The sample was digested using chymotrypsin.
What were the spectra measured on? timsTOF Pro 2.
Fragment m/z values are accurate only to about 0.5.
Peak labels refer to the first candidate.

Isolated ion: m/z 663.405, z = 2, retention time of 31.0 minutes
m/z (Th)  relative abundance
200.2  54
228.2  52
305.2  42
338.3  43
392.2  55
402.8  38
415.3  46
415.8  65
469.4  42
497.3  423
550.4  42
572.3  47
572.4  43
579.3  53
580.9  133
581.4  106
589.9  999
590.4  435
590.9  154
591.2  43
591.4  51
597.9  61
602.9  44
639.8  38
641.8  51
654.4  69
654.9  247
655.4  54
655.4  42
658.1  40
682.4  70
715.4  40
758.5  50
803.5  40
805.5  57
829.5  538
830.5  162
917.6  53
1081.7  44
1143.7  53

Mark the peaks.
829.5 is y7 | 415.3 is y7++ | 228.2 is b2 +NL | 497.3 is b4 +LR | 917.6 is b8 | 580.9 is b10++ +SR | 305.2 is y2-NH3 | 392.2 is y3-NH3 | 715.4 is y6-NH3 | 1081.7 is y9-NH3 | 1143.7 is b10-NH3 | 200.2 is a2 | 469.4 is a4 | 654.4 is parent-H2O++ | 830.5 is y7 13C

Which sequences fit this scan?
NLLRPPIISRF, probability 99%

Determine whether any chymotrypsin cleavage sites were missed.
2 altogether: after L2 and L3.

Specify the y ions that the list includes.
y7.

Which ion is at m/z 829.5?
m/z: 829.5 | Ion: y7 | Description: the last 7 residues (PPIISRF), charge 1+